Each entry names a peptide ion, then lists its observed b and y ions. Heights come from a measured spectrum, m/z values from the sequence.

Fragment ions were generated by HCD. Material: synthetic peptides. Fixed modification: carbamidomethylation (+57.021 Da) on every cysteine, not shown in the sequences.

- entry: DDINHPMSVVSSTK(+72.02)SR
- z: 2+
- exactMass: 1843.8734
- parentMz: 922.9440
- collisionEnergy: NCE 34
# Ion m/z;Rel. Int.;annotation
175.119;999;y1
231.061;90;b2
262.151;348;y2
458.188;126;b4
462.267;228;y3
563.315;453;y4
650.347;991;y5

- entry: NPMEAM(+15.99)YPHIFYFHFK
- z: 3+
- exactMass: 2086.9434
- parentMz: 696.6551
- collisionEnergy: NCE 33
# Ion m/z;Rel. Int.;annotation
147.113;626;y1
212.103;509;b2
294.181;783;y2
343.143;175;b3
431.240;211;y3
569.795;349;y8++
578.309;204;y4
618.322;472;y9++
741.372;460;y5
773.371;223;y11++
808.890;237;y12++
873.411;285;y13++
888.440;911;y6
1001.524;530;y7
1138.583;156;y8
1235.636;999;y9
1398.699;142;y10

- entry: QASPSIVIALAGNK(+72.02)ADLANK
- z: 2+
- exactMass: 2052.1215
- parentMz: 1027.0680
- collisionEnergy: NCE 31
# Ion m/z;Rel. Int.;annotation
147.113;192;y1
200.103;590;b2
261.156;333;y2
287.135;529;b3
332.193;465;y3
384.188;56;b4
445.277;368;y4
471.220;122;b5
560.304;352;y5
584.304;348;b6
629.344;11;y12++
631.341;215;y6
683.372;369;b7
796.456;152;b8
831.457;326;y7
867.493;201;b9
884.004;76;y17++
927.520;133;y18++
945.500;69;y8
980.578;64;b10
1002.521;994;y9
1051.615;45;b11
1073.559;889;y10
1186.643;755;y11
1222.679;5;b13
1257.680;999;y12
1370.764;665;y13
1469.832;579;y14
1582.916;53;y15
1608.859;16;b16
1767.001;211;y17
1854.033;7;y18

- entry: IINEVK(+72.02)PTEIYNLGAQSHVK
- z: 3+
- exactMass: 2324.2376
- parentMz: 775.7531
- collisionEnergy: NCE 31
# Ion m/z;Rel. Int.;annotation
147.113;316;y1
227.175;568;b2
246.181;110;y2
335.188;26;y6++
341.218;350;b3
363.698;33;y7++
383.240;303;y3
420.240;112;y8++
470.261;438;b4
470.272;438;y4
484.277;14;b8++
548.798;29;b9++
558.793;74;y10++
569.329;197;b5
598.331;192;y5
605.340;128;b10++
669.368;232;y6
726.389;999;y7
769.445;333;b6
778.907;288;y14++
839.473;198;y8
878.965;300;y15++
953.516;291;y9
967.546;21;b8
993.021;13;y17++
1050.042;40;y18++
1096.589;127;b9
1116.580;496;y10
1209.672;27;b10
1229.664;214;y11
1358.706;184;y12
1459.754;150;y13
1486.779;10;b12
1556.807;516;y14

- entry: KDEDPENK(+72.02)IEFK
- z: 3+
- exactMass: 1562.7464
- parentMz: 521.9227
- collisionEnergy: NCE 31
# Ion m/z;Rel. Int.;annotation
147.113;539;y1
244.129;16;b2
268.658;13;y4++
293.129;87;b5++
294.181;999;y2
368.716;54;y5++
373.172;47;b3
423.224;321;y3
425.737;211;y6++
488.199;802;b4
490.258;217;y7++
514.730;100;b8++
536.308;273;y4
585.251;53;b5
596.298;6;y9++
635.794;23;b10++
714.294;88;b6
736.424;122;y5
828.337;133;b7
850.467;116;y6
1028.453;71;b8

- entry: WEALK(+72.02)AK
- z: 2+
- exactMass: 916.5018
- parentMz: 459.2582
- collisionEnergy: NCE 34
# Ion m/z;Rel. Int.;annotation
147.113;634;y1
218.150;418;y2
316.129;224;b2
418.266;719;y3
500.250;124;b4
531.350;368;y4
602.387;984;y5
700.366;70;b5
731.430;999;y6

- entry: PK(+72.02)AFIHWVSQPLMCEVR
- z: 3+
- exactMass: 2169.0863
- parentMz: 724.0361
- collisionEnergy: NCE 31
# Ion m/z;Rel. Int.;annotation
175.119;265;y1
274.187;109;y2
298.176;273;b2
369.213;111;b3
383.716;906;b6++
403.230;17;y3
476.756;999;b7++
516.282;140;b4
526.290;165;b8++
563.261;10;y4
569.806;182;b9++
629.366;385;b5
633.835;63;b10++
682.362;87;b11++
702.842;9;y11++
766.425;770;b6
952.504;162;b7
1138.604;44;b9
1476.800;43;b12

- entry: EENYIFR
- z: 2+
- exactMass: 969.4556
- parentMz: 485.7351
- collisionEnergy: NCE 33
# Ion m/z;Rel. Int.;annotation
175.119;476;y1
259.092;90;b2
322.187;999;y2
373.135;31;b3
435.271;699;y3
598.335;332;y4
712.378;492;y5
841.420;78;y6